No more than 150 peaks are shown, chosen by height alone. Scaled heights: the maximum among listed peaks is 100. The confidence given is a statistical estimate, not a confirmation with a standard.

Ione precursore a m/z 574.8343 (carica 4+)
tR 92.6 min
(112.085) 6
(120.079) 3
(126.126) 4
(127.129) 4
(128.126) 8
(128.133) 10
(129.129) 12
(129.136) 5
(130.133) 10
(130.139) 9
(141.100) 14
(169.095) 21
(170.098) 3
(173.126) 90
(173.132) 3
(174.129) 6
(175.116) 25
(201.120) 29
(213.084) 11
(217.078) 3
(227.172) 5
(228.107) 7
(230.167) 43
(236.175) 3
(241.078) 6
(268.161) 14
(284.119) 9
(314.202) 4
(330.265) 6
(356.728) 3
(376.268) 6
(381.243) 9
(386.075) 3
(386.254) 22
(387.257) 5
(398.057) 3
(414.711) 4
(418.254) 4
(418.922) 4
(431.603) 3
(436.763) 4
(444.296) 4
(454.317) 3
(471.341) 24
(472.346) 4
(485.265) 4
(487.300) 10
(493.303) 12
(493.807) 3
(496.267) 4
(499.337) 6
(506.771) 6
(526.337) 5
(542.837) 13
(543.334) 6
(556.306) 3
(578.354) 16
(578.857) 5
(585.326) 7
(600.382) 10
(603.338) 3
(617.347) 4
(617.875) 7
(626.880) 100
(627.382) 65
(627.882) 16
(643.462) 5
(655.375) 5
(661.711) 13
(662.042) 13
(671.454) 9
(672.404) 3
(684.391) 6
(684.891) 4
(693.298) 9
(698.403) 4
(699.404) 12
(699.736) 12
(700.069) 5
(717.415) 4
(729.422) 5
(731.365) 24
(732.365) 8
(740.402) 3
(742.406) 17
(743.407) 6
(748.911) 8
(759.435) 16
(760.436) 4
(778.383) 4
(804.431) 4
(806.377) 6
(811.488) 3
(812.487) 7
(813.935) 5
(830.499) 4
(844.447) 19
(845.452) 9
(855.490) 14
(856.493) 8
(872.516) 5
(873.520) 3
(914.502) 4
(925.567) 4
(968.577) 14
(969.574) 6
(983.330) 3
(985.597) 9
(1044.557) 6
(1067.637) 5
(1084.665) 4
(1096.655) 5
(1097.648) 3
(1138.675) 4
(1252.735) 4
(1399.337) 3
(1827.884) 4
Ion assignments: y1 +R = 175.116; y3 +LR = 444.296; y5 +EV = 672.404; y6 +S = 759.435; y7 +I = 872.516; y7^2+ = 436.763; y8 +L = 985.597; y8^2+ = 493.303; y9 +V = 1084.665; y9^2+ = 542.837; y10^2+ +A = 578.354; y11^2+ +P = 626.880; y11^3+ = 418.254; y12^2+ +D = 684.391; y13^2+ +E = 748.911; y15^3+ +K[+229.1629]E = 661.711; y16^3+ +L = 699.404; b2 +SL = 201.120; b3 +L = 314.202; b4 +K[+229.1629] = 671.454; b7 +EED = 1044.557; y4-NH3 = 526.337; y5-NH3 = 655.375; y6-NH3 = 742.406; y7-NH3 = 855.490; y8-NH3 = 968.577; y9-NH3 = 1067.637; y10-NH3 = 1138.675; y11-H2O^2+ = 617.875; y13-NH3^2+ = 740.402; y14-H2O^2+ = 804.431; a2 = 173.126; a4 = 643.462; internal PA-CO = 141.100; internal PA = 169.095; internal DP = 213.084; internal SE = 217.078; internal LL = 227.172; internal PAV = 268.161; internal DPA = 284.119; internal PAVL = 381.243; internal LK[+229.1629] = 471.341; internal K[+229.1629]E = 487.300; internal LK[+229.1629]E = 600.382; internal LK[+229.1629]EE = 729.422; internal K[+229.1629]EED = 731.365; Imm-R-NH3 = 112.085; tag ion = 230.167; reporter ion = 126.126; reporter ion = 127.129; reporter ion = 128.126; reporter ion = 128.133; reporter ion = 129.129; reporter ion = 129.136; reporter ion = 130.133; reporter ion = 130.139; internal PA iso1 = 170.098; a2 iso1 = 174.129; internal LK[+229.1629] iso1 = 472.346; y8^2+ iso1 = 493.807; y9^2+ iso1 = 543.334; y10^2+ iso1 = 578.857; y11^2+ iso1 = 627.382; y11^2+ iso2 = 627.882; y15^3+ iso1 = 662.042; y12^2+ iso1 = 684.891; y16^3+ iso1 = 699.736; y16^3+ iso2 = 700.069; internal K[+229.1629]EED iso1 = 732.365; y6-NH3 iso1 = 743.407; y6 iso1 = 760.436; y7-NH3 iso1 = 856.493; y7 iso1 = 873.520; y8-NH3 iso1 = 969.574
Ranked matches:
- SLLK[+229.1629]EEDPAVLISEVLRR: 0.99
Modified residues: a TMT 6/10/11-plex tag on K4
Elemental formula: C99[13C]4H179N26[15N]O31
Calculated mass: 2295.3365 Da
Intensity explained: 81%
Bonds covered: 14 of 17
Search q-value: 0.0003
Protein: Mitochondrial fission regulator 1-like (Mtfr1l, Q9CWE0)
Location: 258-275
Species: Mus musculus
Precursor neutral mass: 2295.308 Da

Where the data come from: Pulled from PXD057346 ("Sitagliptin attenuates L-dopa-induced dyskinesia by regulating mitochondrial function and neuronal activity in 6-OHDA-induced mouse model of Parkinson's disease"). The biological source of the sample is Mus musculus. Recorded for this sample: run type: fraction series; material: striatum; mixed conditions: vehicle + L-dopa and sitagliptin + L-dopa; fraction: fraction 05. Protease used: trypsin. The measurements used Orbitrap Exploris 240 as the mass spectrometer and HCD for fragmentation.